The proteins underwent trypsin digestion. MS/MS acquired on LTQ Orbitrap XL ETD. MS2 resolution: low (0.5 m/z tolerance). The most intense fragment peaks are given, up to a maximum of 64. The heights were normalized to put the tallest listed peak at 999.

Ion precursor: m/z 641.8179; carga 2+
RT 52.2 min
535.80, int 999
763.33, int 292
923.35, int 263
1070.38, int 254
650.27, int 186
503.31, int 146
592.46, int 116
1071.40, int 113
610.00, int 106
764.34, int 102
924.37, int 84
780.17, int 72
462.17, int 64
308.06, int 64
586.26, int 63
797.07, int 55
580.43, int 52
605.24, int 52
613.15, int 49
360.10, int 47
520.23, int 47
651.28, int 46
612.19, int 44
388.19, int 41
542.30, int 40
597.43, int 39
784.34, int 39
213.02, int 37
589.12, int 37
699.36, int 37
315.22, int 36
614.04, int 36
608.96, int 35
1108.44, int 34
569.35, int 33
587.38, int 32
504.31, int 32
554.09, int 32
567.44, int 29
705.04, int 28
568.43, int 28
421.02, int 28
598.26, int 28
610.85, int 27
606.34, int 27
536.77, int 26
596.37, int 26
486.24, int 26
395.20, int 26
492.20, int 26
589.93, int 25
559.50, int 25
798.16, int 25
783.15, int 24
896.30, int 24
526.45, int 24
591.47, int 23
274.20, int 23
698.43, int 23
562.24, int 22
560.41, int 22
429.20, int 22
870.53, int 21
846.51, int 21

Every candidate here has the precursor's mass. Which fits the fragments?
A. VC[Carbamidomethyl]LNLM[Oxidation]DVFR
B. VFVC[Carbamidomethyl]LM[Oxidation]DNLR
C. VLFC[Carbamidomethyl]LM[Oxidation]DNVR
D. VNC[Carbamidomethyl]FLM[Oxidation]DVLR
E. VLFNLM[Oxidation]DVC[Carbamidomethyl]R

Final answer: C, VLFC[Carbamidomethyl]LM[Oxidation]DNVR. Matched fragment ions of the b and y series: 4 for A, 2 for B, 15 for C, 3 for D and 9 for E.

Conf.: confident
Ions assigned: 274.20 [y2], 360.10 [b3], 388.19 [y3], 462.17 [y7^2+], 486.24 [y4-NH3], 492.20 [a4], 503.31 [y4], 504.31 [y4 M+1], 520.23 [b4], 535.80 [y8^2+], 592.46 [y9^2+], 650.27 [y5], 651.28 [y5 M+1], 763.33 [y6], 764.34 [y6 M+1], 923.35 [y7], 924.37 [y7 M+1], 1070.38 [y8], 1071.40 [y8 M+1], 1108.44 [b9]